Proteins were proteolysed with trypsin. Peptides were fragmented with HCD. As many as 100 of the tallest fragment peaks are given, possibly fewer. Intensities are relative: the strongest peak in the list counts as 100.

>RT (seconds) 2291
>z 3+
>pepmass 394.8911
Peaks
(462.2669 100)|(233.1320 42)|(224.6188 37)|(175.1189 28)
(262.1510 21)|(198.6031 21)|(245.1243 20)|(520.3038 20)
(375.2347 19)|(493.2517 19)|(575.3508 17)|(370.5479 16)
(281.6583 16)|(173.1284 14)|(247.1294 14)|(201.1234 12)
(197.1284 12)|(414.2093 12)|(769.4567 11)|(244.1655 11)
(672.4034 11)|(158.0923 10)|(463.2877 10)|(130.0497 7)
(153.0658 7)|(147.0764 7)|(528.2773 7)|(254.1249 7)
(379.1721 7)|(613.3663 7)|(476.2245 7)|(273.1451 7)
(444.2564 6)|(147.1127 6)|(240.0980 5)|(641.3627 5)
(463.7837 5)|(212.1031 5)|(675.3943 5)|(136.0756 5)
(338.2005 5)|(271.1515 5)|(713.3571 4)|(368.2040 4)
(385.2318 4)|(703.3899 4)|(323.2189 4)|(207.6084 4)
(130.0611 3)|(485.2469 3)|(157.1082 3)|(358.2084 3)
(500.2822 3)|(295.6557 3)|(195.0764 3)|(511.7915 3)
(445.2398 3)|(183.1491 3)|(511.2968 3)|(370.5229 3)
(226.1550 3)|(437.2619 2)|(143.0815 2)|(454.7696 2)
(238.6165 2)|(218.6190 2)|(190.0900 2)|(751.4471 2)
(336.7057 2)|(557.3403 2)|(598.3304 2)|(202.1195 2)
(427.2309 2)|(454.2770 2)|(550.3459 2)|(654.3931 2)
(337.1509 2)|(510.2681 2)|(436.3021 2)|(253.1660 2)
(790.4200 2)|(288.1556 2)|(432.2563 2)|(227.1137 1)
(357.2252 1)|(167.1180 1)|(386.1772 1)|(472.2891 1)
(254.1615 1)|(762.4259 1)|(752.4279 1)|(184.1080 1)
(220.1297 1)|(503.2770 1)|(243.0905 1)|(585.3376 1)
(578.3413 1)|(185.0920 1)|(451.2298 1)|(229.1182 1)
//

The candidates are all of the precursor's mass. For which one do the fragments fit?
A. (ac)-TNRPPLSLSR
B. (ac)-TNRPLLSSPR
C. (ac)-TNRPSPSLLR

A
Tally of matched b and y ions: 12 for A, 9 for B and 9 for C.

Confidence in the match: 99%
Identified fragments: 157.11: y1-H2O; 158.09: y1-NH3; 173.13: internal-LS-CO; 175.12: y1; 198.60: b3-H2O++; 201.12: internal-LS; 207.61: b3++; 240.10: b2-H2O; 245.12: y2-NH3; 247.13: b4-H2O++; 254.16: internal-RP; 262.15: y2; 271.15: internal-NR; 288.16: internal-SLS; 295.66: b5-H2O++; 336.71: y6++; 357.23: y3-H2O; 358.21: y3-NH3; 368.20: internal-NRP; 375.23: y3; 385.23: y7++; 414.21: b3; 444.26: y4-H2O; 445.24: y4-NH3; 454.28: y8-H2O++; 454.77: y8-NH3++; 462.27: y4; 493.25: b4-H2O; 511.30: y9-H2O++; 511.79: y9-NH3++; 520.30: y9++; 557.34: y5-H2O; 575.35: y5; 654.39: y6-H2O; 672.40: y6; 703.39: b6-H2O; 751.45: y7-H2O; 752.43: y7-NH3; 769.46: y7; 790.42: b7-H2O